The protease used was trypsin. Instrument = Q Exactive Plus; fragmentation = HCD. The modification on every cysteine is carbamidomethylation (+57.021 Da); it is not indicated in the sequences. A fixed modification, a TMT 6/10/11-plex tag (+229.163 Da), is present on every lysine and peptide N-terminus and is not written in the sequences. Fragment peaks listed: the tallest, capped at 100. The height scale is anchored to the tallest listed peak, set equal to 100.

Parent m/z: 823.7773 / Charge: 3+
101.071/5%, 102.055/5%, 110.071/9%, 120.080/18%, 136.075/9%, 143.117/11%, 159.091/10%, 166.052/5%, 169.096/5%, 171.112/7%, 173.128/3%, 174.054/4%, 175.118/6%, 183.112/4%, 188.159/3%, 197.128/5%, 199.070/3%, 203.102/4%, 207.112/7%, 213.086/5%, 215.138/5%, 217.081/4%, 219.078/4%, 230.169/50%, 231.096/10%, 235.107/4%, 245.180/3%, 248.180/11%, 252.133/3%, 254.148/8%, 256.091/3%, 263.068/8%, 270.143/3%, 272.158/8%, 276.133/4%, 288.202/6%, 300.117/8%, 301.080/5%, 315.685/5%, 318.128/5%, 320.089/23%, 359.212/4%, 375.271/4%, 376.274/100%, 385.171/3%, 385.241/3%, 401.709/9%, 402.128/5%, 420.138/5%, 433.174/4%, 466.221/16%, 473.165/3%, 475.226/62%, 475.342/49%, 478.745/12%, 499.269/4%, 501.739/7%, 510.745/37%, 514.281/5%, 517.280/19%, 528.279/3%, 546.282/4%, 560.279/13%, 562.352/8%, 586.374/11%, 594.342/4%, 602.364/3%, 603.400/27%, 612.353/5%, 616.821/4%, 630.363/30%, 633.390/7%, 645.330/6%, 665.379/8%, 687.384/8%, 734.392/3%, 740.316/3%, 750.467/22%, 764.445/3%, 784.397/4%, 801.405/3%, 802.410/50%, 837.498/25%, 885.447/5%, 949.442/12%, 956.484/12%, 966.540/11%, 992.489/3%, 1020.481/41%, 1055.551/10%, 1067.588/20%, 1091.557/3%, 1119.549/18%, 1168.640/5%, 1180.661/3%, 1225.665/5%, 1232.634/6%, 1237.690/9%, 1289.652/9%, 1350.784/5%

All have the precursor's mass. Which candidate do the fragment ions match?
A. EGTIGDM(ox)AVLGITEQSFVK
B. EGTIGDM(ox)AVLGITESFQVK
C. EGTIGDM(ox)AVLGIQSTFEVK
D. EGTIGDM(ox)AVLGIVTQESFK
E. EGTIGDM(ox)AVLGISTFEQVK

Answer: B
Matched b and y ion counts: 18 for A, 20 for B, 16 for C, 15 for D and 17 for E.

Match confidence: very high
Assignments:
Q immonium 101.071
E immonium 102.055
F immonium 120.080
int(IG-28) 143.117
int(IG) 171.112
int(TI-18) 197.128
int(ES-18) 199.070
int(TE-28) 203.102
int(SF-28) 207.112
int(TE-18) 213.086
int(TI) 215.138
int(ES) 217.081
int(M(ox)A) 219.078
whole tag 230.169
int(TE) 231.096
int(SF) 235.107
int(GTI-18) 254.148
int(DM(ox)) 263.068
int(GTI) 272.158
int(FQ) 276.133
int(TES-18) 300.117
int(TES) 318.128
int(GDM(ox)) 320.089
b1 359.212
y1 376.274
int(LGIT) 385.241
int(IGDM(ox)) 433.174
y2 475.342
b3-18 499.269
b3 517.280
y3-17 586.374
a4 602.364
y3 603.400
b4-18 612.353
b4 630.363
b5 687.384
y4 750.467
b6-18 784.397
b6 802.410
y5 837.498
b7-64 885.447
b7 949.442
b8-64 956.484
y6 966.540
a8 992.489
b8 1020.481
b9-64 1055.551
y7 1067.588
a9 1091.557
b9 1119.549
b10-64 1168.640
y8 1180.661
b10 1232.634
y9 1237.690
b11 1289.652
y10 1350.784